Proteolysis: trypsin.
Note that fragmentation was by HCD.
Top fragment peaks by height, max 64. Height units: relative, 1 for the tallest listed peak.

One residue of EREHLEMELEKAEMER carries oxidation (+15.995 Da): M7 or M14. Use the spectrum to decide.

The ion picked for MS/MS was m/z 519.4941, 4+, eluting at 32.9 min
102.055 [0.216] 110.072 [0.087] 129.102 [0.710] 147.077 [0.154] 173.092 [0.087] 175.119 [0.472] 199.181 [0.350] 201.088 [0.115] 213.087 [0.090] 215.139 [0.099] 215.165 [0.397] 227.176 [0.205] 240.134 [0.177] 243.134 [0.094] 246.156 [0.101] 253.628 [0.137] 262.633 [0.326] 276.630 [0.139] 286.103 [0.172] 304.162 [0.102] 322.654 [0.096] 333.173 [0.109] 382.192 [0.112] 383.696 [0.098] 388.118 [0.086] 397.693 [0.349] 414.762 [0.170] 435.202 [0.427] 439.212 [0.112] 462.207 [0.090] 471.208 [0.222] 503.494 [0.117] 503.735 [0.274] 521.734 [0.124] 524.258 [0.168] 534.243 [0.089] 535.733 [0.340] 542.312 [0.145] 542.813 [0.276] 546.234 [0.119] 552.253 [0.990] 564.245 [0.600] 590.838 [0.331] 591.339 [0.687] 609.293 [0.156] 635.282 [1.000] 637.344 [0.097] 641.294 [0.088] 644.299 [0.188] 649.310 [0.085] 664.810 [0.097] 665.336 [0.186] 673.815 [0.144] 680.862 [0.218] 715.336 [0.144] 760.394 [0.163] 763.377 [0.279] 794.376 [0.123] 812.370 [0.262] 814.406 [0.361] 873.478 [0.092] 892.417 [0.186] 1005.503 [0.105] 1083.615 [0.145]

What is seen for y3 at 435.202, y4 at 564.245 and y5 at 635.282 fits M7 and does not fit M14. The site is M7, that is, EREHLEM(ox)ELEKAEMER.

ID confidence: 99%
Annotation:
175.119  y1
304.162  y2
435.202  y3
564.245  y4
635.282  y5
763.377  y6
382.192  y6^2
892.417  y7
1005.503  y8
641.294  y10^2
649.310  y15^3
552.253  b4
276.630  b4^2
665.336  b5
333.173  b5^2
794.376  b6
397.693  b6^2
471.208  b7^2
535.733  b8^2
546.234  y4-18
609.293  y10-64^2
534.243  b4-18
462.207  b7-18^2
812.370  b13-17^2
102.055  a1
524.258  a4
637.344  a5
503.494  precursor-64^4
173.092  int AE-28
201.088  int AE
215.139  int LE-28
243.134  int LE
110.072  Imm-H